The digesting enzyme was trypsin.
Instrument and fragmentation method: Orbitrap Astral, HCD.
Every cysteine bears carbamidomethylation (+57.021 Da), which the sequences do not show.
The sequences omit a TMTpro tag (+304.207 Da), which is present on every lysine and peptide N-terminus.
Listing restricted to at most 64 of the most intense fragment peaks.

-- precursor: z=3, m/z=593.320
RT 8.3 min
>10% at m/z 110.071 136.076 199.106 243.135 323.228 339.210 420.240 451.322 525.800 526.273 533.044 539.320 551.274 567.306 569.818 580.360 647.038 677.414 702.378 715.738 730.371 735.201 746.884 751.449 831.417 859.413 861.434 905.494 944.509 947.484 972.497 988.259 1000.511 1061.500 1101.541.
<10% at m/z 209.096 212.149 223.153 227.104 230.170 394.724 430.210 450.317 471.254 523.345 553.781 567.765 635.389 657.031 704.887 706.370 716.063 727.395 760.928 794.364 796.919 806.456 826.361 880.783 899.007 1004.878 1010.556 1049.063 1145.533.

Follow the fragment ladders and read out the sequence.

The 3+ precursor ion, m/z 593.320, has neutral mass 1776.938 Da.

The y series goes from the C-terminus, and its starting value is water plus a proton (19.018):
y1 451.322: +432.304 = K(+304.21)
y2 580.360: +129.038 = E
y3 677.414: +97.054 = P
y4 806.456: +129.042 = E
MH+ minus the last y ion: 971.49 = an unread stretch

b series, read from the N-terminus, beginning at a proton (1.007):
b1 420.240: +419.233 = D with the terminal +304.21
b2 567.306: +147.066 = F
b3 730.371: +163.065 = Y
b4 859.413: +129.042 = E
b5 972.497: +113.084 = L/I
b6 1101.541: +129.044 = E
From the last b ion to the whole peptide (MH+, less water): 658.39 = an unread stretch

The match is the peptide DFYELEPEK. Its calculated mass is 1776.943 Da. The mass differences alone cannot distinguish L from I.

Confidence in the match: 0.99
Peak assignments: 451.322 (y1 +K), 580.360 (y2 +E), 677.414 (y3 +P), 339.210 (y3 2+), 806.456 (y4 +E), 420.240 (b1 +D), 567.306 (b2 +F), 730.371 (b3 +Y), 859.413 (b4 +E), 972.497 (b5 +L), 1101.541 (b6 +E), 394.724 (y4-H2O 2+), 702.378 (a3), 831.417 (a4), 243.135 (int. EL), 136.076 (Imm-Y)